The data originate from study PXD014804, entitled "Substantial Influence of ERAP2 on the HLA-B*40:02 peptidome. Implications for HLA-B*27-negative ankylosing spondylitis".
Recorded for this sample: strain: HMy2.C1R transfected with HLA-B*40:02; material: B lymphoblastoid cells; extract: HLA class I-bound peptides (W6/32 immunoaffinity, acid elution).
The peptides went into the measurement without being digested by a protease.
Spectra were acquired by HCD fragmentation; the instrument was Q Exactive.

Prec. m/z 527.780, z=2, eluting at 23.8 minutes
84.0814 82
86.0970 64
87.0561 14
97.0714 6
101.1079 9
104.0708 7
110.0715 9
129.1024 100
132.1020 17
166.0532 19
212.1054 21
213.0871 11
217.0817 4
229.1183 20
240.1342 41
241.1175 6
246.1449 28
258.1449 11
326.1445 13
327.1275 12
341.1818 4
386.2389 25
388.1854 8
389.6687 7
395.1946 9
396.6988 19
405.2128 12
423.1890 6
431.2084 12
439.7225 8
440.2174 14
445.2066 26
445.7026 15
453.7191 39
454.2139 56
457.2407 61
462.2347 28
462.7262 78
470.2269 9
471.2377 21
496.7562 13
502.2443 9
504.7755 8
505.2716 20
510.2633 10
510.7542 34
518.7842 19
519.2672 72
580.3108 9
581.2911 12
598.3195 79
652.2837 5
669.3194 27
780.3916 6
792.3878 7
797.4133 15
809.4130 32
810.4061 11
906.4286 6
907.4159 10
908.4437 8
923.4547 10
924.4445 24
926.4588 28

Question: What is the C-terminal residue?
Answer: L/I = leucine or isoleucine.

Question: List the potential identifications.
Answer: KEKPDPNNL 0.99

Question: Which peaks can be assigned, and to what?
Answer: 132.1020 is y1, 246.1449 is y2, 457.2407 is y4, 669.3194 is y6, 797.4133 is y7, 926.4588 is y8, 258.1449 is b2, 386.2389 is b3, 598.3195 is b5, 809.4130 is b7, 405.2128 is b7^2, 923.4547 is b8, 462.2347 is b8^2, 229.1183 is y2-NH3, 440.2174 is y4-NH3, 780.3916 is y7-NH3, 908.4437 is y8-H2O, 240.1342 is b2-H2O, 241.1175 is b2-NH3, 580.3108 is b5-H2O, 581.2911 is b5-NH3, 792.3878 is b7-NH3, 396.6988 is b7-NH3^2, 906.4286 is b8-NH3, 453.7191 is b8-NH3^2, 101.1079 is a1, 519.2672 is prec-NH3^2, 213.0871 is PD internal, 326.1445 is PNN internal, 327.1275 is DPN internal, 341.1818 is KPD internal, 470.2269 is EKPD internal, 84.0814 is imm. K-NH3, 86.0970 is imm. L/I, 87.0561 is imm. N

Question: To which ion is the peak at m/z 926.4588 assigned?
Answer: m/z 926.4588 is due to y8, that is, the last 8 residues (EKPDPNNL), charge 1+.